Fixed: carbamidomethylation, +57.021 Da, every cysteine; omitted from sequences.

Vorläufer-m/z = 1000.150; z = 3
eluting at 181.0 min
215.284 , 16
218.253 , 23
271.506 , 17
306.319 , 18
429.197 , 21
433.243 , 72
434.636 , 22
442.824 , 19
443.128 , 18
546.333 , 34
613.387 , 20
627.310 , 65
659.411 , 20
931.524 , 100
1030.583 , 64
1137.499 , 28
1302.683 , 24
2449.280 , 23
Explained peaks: 433.243 (y4), 546.333 (y5), 659.411 (y6), 931.524 (y9), 1030.583 (y10), 1137.499 (b10), 429.197 (int. GLEE)
ID: EMGPFEEVFAGLEEMNSAVSNALIQSAK
Est. probability: 90%
Also possible: none
Mods: none; Formula: C130H204N32O45S2; Calculated monoisotopic mass: 2997.4100 Da; Backbone bonds with an ion: 6 of 27; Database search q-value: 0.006; Protein match: Uncharacterized protein (NEMVEDRAFT_v1g248025, A7SXZ3); Species: Nematostella vectensis

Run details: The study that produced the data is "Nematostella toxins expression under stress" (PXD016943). The sample is from Nematostella vectensis. Three female polyps per tube frozen in liquid nitrogen, lysed in 8 M urea/400 mM ammonium bicarbonate, centrifuged, BCA assay; 10 µg protein analysed by LC-MS/MS on Q Exactive Plus, label-free quantification, technical triplicates. Conditions of this sample: material: whole polyps (3 females pooled); strain: North Carolina population; treatment: control (20 °C, normal conditions). Digested with trypsin. Method used for fragmentation: HCD.